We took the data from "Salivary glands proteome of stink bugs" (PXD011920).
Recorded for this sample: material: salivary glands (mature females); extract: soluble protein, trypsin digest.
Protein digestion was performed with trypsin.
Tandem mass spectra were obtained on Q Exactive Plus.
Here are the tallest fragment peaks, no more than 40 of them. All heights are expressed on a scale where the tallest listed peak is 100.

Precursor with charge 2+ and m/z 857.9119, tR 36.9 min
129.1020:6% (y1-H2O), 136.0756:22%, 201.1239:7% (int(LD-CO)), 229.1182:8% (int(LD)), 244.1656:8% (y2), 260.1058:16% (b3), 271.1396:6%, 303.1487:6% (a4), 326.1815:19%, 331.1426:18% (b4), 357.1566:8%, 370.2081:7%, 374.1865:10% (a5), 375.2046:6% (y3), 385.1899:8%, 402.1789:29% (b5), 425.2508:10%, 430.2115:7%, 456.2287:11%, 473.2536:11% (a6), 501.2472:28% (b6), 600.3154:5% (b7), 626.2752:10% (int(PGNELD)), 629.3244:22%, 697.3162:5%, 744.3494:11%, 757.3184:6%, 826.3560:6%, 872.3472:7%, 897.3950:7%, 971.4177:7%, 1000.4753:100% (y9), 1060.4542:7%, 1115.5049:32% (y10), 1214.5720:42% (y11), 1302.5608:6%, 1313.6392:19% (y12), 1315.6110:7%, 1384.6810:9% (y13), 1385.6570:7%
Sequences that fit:
1. AGMAAVVDPGNELDMPK, confident
Chemical formula: C72H119N19O25S2; Calculated mass: 1713.8066 Da; Precursor mass error: +1.5 ppm; Bond coverage: 8 of 16; Neutral mass: 1713.809 Da; Residues whose order the peaks leave open: A1-M3, P9-D14, P16-K17